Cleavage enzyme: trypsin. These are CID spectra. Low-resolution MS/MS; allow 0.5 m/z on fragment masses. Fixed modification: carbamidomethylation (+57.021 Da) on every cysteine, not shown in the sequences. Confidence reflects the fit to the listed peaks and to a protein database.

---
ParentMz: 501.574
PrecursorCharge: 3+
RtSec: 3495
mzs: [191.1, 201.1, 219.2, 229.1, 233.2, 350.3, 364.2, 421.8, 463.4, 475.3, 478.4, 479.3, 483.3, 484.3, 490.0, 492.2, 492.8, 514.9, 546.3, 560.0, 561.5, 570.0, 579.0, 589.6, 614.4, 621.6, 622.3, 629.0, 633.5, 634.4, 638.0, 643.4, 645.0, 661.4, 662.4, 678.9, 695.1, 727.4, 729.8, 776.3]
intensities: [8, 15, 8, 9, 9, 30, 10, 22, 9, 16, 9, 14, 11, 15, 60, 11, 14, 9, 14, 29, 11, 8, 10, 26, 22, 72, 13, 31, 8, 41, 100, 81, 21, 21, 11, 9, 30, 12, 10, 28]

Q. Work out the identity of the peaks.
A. 475.3 y4, 546.3 y5, 661.4 y6, 776.3 y7, 638.0 y11^2+, 229.1 b2, 614.4 b5, 727.4 b6, 364.2 b6^2+, 421.8 b7^2+, 479.3 b8^2+, 514.9 b9^2+, 643.4 b11^2+, 678.9 b12^2+, 629.0 y11-18^2+, 634.4 b11-18^2+, 201.1 a2 or y2-17, 662.4 y6 M+1

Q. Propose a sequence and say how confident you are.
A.
  DINRDIDDAEQAK - secure

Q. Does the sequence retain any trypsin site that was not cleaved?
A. Missed after R4; count 1.

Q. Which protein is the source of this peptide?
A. ATP synthase subunit b (atpF, A6QIV1), residues 53 to 65.

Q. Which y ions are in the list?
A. y4, y5, y6, y7 and y11.